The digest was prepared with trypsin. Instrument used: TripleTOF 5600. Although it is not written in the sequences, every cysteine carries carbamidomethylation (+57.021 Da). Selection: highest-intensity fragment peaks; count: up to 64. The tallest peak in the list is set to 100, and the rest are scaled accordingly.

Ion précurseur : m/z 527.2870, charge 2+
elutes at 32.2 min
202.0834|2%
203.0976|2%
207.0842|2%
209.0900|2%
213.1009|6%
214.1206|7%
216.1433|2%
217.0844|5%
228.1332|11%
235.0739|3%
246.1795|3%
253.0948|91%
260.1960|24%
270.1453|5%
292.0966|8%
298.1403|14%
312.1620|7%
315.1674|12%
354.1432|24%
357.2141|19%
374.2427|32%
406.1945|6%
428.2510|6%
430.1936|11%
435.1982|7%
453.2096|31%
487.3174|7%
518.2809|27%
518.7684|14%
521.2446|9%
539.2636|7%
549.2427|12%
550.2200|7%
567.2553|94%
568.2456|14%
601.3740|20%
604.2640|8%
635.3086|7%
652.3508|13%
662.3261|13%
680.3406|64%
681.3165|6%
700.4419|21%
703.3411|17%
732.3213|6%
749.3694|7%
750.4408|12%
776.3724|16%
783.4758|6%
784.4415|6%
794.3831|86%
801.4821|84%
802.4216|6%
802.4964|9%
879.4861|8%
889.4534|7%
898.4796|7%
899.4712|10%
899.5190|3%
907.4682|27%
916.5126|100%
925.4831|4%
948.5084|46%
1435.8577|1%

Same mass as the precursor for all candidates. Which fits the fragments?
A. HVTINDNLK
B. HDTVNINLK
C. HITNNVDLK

The answer is B. b and y ions matched in the spectrum: 6 for A, 13 for B and 4 for C.

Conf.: firm
Annotation:
260.1960 → y2
374.2427 → y3
601.3740 → y5
700.4419 → y6
801.4821 → y7
916.5126 → y8
253.0948 → b2
354.1432 → b3
453.2096 → b4
567.2553 → b5
680.3406 → b6
794.3831 → b7
907.4682 → b8
357.2141 → y3-NH3
783.4758 → y7-H2O
435.1982 → b4-H2O
549.2427 → b5-H2O
550.2200 → b5-NH3
662.3261 → b6-H2O
776.3724 → b7-H2O
889.4534 → b8-H2O
539.2636 → a5
518.2809 → p-H2O++
214.1206 → int. VN
217.0844 → int. DT
228.1332 → int. NI
315.1674 → int. TVN
428.2510 → int. TVNI
430.1936 → int. DTVN